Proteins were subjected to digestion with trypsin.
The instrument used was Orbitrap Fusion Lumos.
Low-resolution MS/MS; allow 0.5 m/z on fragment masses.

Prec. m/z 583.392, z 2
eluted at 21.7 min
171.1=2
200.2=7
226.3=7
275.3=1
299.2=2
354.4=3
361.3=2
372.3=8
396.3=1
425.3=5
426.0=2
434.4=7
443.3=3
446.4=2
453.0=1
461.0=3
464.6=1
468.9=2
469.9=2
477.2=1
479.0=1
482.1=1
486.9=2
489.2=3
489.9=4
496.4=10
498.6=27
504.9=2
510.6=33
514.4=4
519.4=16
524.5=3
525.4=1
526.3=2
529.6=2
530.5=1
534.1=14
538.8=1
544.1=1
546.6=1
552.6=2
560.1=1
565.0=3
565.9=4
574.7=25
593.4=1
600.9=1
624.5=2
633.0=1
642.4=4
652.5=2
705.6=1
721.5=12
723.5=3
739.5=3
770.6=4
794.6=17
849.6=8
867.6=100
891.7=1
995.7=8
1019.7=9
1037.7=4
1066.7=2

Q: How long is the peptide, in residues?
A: 11 residues in total.

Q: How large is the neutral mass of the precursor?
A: Multiplying (m/z − 1.00728) by 2 gives a neutral mass of 1164.769 Da.

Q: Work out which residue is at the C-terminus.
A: Lysine, symbol K.

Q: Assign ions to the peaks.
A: y2-H2O+ at 226.3; b3+ at 299.2; y3-H2O+ at 354.4; y3+ at 372.3; y4-H2O+ at 425.3; y8++ at 434.4; y4+ at 443.3; y9++ at 498.6; b10++ at 510.6; precursor-H2O++ at 574.7; b7+ at 723.5; b8+ at 794.6; y8-H2O+ at 849.6; y8+ at 867.6; y9+ at 995.7; b10+ at 1019.7

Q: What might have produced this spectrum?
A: AVKAKPKAKPK
Confidence in the match: good, 90%
Alternative assignments: AVKAKPKAPKK [speculative, 5%]
Two adjacent residues could be the other way round.